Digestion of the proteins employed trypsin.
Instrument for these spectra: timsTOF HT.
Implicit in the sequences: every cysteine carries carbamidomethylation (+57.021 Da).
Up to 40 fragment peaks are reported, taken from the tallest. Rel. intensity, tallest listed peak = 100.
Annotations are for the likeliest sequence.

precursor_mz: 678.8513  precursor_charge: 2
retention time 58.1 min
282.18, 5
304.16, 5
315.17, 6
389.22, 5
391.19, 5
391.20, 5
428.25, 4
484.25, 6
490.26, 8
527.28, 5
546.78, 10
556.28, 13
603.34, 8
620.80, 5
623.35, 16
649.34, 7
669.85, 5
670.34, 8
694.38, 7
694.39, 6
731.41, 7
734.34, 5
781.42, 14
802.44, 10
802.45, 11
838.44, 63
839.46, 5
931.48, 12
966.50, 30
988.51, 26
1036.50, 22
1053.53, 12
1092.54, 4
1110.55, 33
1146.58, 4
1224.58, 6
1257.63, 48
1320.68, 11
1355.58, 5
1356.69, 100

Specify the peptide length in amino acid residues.
Residues: 13.

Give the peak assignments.
mz,ion
623.35,y5
694.38,y6 +A
781.42,y7 +S
838.44,y8 +G
966.50,y9 +Q
1053.53,y10 +S
527.28,y10++
1110.55,y11 +G
1257.63,y12 +F
304.16,b3 +VFG
391.19,b4 +S
734.34,b8
1036.50,y10-NH3
1092.54,y11-H2O
546.78,y11-H2O++
620.80,y12-NH3++
669.85,parent-H2O++
670.34,parent-NH3++
1356.69,parent

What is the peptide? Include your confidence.
  VFGSQGSATFLSR [almost certain]

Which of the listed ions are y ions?
y5, y6, y7, y8, y9, y10, y11 and y12.

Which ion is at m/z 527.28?
You are looking at y10++ at m/z 527.28, which corresponds to the last 10 residues (SQGSATFLSR), charge 2+.